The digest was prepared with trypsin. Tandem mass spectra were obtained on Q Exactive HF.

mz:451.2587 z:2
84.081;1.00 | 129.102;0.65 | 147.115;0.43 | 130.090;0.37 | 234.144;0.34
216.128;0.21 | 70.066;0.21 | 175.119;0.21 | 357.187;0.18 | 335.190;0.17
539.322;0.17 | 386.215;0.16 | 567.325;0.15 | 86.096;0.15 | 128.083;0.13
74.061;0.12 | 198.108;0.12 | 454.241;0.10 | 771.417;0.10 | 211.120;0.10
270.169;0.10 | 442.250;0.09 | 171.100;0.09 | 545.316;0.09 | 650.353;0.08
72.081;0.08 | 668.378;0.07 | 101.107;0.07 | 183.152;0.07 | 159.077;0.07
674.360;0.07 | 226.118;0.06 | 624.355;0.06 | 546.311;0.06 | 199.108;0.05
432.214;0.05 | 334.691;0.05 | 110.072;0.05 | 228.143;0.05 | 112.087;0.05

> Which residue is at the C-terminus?
K, that is, lysine.

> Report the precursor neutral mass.
Multiplying (m/z − 1.00728) by 2 gives a neutral mass of 900.503 Da.

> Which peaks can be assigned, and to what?
70.066 = Imm-P; 74.061 = Imm-T; 84.081 = Imm-K-NH3; 86.096 = Imm-L/I; 101.107 = Imm-K; 112.087 = Imm-R-NH3; 129.102 = y(1)-H2O; 147.115 = y(1); 211.120 = b(2)-NH3; 216.128 = y(4)-NH3++; 228.143 = b(2); 234.144 = y(2); 334.691 = b(6)++; 335.190 = y(3); 357.187 = b(3); 442.250 = parent-H2O++; 454.241 = b(4); 567.325 = b(5); 650.353 = b(6)-H2O; 668.378 = b(6); 674.360 = y(6)

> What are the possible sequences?
AREPITSK (confidence 99%)

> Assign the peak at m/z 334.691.
It is b(6)++ at m/z 334.691: the first 6 residues (AREPIT), charge 2+.

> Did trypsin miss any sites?
The enzyme failed to cut after R2, giving a count of 1.

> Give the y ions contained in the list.
y1, y2, y3 and y6.